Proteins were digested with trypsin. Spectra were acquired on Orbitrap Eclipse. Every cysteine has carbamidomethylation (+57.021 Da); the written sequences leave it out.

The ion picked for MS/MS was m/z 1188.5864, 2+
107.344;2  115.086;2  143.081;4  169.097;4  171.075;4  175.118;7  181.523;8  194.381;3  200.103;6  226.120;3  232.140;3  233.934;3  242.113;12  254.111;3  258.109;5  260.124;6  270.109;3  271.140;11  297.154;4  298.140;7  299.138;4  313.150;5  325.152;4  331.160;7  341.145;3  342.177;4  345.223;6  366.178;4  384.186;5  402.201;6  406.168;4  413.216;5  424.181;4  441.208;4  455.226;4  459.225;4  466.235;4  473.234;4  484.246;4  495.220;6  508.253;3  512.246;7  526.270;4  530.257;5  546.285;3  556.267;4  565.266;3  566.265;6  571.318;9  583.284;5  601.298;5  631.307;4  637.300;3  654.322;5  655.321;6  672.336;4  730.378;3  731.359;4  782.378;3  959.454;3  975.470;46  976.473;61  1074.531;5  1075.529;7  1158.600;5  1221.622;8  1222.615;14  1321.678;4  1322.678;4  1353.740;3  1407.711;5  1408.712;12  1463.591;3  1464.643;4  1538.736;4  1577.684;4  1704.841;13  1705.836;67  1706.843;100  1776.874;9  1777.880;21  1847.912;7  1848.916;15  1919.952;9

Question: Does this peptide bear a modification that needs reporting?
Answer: Negative.

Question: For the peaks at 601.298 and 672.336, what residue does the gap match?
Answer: The residue mass of alanine (A) is 71.037, which matches the gap of 71.038.

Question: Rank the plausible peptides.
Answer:
1. STAAQAAAPAESVFVPFCPELGR (almost certain)

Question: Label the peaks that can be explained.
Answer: 171.08 -> b2-H2O, 175.12 -> y1, 232.14 -> y2, 242.11 -> b3-H2O, 260.12 -> b3, 271.14 -> int AAQ, 298.14 -> int PAE, 313.15 -> b4-H2O, 331.16 -> b4, 342.18 -> int AAQA, 345.22 -> y3, 441.21 -> b5-H2O, 459.23 -> b5, 512.25 -> b6-H2O, 530.26 -> b6, 571.32 -> y5, 583.28 -> b7-H2O, 601.30 -> b7, 631.31 -> int PAESVF, 654.32 -> b8-H2O, 672.34 -> b8, 731.36 -> y6, 975.47 -> y8, 1074.53 -> y9, 1221.62 -> y10, 1407.71 -> y12, 1704.84 -> y15

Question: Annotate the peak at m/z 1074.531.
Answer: The signal at m/z 1074.531 corresponds to y9, namely the last 9 residues (VPFCPELGR), charge 1+.

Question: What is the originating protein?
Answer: Bifunctional dihydrofolate reductase-thymidylate synthase (Q07422), residues 197 to 219 (other genes whose proteins hold it: 1).

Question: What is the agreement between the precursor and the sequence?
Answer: The expected m/z is 1188.5863, making the error +0.1 ppm.

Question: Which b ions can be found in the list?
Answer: b3, b4, b5, b6, b7 and b8.